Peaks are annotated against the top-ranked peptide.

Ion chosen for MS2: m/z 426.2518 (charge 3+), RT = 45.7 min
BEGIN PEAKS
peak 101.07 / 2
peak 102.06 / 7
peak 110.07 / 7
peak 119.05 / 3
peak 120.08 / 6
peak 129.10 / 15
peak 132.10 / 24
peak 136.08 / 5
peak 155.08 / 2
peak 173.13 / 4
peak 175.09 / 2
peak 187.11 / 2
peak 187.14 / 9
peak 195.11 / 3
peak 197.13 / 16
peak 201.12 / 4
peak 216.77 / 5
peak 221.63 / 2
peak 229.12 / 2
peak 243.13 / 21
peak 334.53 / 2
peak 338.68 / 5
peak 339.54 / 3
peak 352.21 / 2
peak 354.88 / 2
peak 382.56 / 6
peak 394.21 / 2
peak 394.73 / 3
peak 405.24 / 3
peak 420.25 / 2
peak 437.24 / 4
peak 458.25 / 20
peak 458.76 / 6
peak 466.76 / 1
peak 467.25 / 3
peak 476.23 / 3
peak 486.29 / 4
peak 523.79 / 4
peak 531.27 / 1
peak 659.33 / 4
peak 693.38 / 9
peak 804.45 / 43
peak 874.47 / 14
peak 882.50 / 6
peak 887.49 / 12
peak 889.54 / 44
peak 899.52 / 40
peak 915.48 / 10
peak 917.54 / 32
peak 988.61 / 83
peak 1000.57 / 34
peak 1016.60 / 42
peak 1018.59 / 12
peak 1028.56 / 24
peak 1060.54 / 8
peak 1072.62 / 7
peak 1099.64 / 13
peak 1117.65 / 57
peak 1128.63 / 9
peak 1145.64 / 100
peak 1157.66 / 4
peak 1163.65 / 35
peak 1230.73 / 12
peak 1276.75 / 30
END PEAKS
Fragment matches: 132.10: y1 +I | 221.63: b3 2+ +RER | 338.68: b5 2+ +YA | 804.45: b6 +K | 917.54: b7 +I | 1016.60: b8 +V | 1145.64: b9 +E | 243.13: y2-H2O | 659.33: b5-NH3 | 394.21: b6-NH3 2+ | 899.52: b7-H2O | 1128.63: b9-NH3 | 889.54: a7 | 988.61: a8 | 1117.65: a9 | 420.25: precursor-H2O 3+ | 102.06: Imm-E | 136.08: Imm-Y
Leading candidate: RERYAKIVEI
Estimated probability: 0.99
Molecular formula: C57H97N17O16 | Calculated mass: 1275.7299 Da | Error: +2.9 ppm | Explained intensity: 58% | Cleavages seen: 6 of 9 | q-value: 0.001 | Residues whose order the peaks leave open: R1-R3, Y4-A5

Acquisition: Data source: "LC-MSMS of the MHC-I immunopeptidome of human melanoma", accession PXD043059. The biological material was derived from Homo sapiens. The sample: extract: MHC class I immunoprecipitated peptides. Digestion protocol: none (no protease). The measurements were made on orbitrap.